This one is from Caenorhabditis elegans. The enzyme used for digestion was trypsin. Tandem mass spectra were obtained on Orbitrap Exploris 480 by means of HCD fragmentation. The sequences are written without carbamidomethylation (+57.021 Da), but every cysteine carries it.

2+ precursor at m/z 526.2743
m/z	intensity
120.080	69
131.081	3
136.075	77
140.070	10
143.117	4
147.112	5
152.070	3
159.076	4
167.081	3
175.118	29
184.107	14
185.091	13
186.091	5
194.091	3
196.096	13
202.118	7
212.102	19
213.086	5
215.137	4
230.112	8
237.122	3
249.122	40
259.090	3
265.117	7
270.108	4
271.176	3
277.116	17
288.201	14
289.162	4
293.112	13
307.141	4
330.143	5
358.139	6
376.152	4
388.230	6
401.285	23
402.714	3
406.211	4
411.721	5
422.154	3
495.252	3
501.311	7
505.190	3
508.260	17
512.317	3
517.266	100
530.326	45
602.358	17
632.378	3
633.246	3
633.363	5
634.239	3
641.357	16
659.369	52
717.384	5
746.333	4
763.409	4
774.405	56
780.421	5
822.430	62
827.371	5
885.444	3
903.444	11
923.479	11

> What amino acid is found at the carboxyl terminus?
R = arginine.

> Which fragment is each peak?
136.075 -> immonium Y | 175.118 -> y1 | 202.118 -> a2 | 212.102 -> b2-H2O | 213.086 -> b2-NH3 | 230.112 -> b2 | 237.122 -> TY-CO internal | 259.090 -> EE internal | 265.117 -> TY internal | 271.176 -> y2-NH3 | 288.201 -> y2 | 293.112 -> YE internal | 376.152 -> b3-NH3 | 401.285 -> y3 | 402.714 -> y6-H2O(2+) | 411.721 -> y6(2+) | 422.154 -> YEE internal | 505.190 -> b4-NH3 | 512.317 -> y4-H2O | 517.266 -> precursor-H2O(2+) | 530.326 -> y4 | 633.246 -> b5-H2O | 641.357 -> y5-H2O | 659.369 -> y5 | 746.333 -> b6-H2O | 822.430 -> y6 | 923.479 -> y7

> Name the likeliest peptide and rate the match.
* QTYEELLR, probability 0.98

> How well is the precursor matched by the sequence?
The m/z calculates to 526.2746, so the error is -0.5 ppm.

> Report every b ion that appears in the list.
b2.